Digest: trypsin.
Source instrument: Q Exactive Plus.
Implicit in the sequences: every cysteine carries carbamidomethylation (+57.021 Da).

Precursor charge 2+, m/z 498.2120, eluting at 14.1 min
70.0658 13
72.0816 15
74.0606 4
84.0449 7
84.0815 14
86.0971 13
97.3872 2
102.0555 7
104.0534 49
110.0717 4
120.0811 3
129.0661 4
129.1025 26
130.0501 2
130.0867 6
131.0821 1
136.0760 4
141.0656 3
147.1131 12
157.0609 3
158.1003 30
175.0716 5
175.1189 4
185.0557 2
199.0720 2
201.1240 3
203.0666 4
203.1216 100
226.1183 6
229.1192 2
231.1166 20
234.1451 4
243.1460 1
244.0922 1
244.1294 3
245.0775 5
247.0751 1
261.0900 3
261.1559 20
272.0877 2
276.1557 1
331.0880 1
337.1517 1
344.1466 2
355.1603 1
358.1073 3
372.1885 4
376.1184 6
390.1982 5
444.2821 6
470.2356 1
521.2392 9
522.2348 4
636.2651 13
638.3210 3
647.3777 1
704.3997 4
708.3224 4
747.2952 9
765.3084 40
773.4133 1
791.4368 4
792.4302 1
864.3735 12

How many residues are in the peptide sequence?
It contains 8 residues.

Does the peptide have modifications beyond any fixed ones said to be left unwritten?
No.

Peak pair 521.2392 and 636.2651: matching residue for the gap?
The separation is 115.0259, consistent with aspartate (D) at residue mass 115.0269.

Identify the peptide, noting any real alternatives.
MVEDMENK (almost certain)

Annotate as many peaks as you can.
| m/z | ion |
|---|---|
| 203.1216 | a2 |
| 104.0534 | Imm-M |
| 765.3084 | y6 |
| 129.1025 | y1-H2O |
| 261.1559 | y2 |
| 231.1166 | b2 |
| 72.0816 | Imm-V |
| 84.0815 | Imm-K-NH3 |
| 636.2651 | y5 |
| 147.1131 | y1 |
| 864.3735 | y7 |
| 747.2952 | y6-H2O |
| 521.2392 | y4 |
| 84.0449 | Imm-E-H2O |
| 102.0555 | Imm-E |
| 130.0867 | y1-NH3 |
| 376.1184 | internal EDM |
| 390.1982 | y3 |
| 245.0775 | internal ED |
| 372.1885 | y3-H2O |
| 358.1073 | internal EDM-H2O |
| 244.1294 | y2-NH3 |
| 261.0900 | internal ME |
| 201.1240 | internal VE-CO |
| 344.1466 | internal VED |
| 229.1192 | internal VE |
| 243.1460 | y2-H2O |
| 244.0922 | internal EN |
| 247.0751 | internal DM |